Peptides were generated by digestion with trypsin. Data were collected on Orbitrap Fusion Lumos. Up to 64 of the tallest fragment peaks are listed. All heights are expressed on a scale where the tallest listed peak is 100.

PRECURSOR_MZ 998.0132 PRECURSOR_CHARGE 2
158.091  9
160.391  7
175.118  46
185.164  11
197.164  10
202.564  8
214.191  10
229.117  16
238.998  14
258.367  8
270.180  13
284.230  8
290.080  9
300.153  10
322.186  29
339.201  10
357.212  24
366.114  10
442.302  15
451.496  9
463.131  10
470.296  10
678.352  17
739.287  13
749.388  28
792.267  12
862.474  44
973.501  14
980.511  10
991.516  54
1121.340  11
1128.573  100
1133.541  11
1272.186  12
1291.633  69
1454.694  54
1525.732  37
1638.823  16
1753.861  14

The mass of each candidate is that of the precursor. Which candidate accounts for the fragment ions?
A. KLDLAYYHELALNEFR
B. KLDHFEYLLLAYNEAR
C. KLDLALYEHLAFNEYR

A
In terms of matched b and y ions, the counts are 13 for A, 4 for B and 7 for C.

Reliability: secure, 99%
What each peak is: 158.091 (y1-NH3), 175.118 (y1), 214.191 (a2), 229.117 (int LD), 300.153 (int DLA), 322.186 (y2), 339.201 (b3-H2O), 357.212 (b3), 442.302 (a4), 470.296 (b4), 678.352 (y5), 749.388 (y6), 862.474 (y7), 973.501 (y8-H2O), 991.516 (y8), 1128.573 (y9), 1291.633 (y10), 1454.694 (y11), 1525.732 (y12), 1638.823 (y13)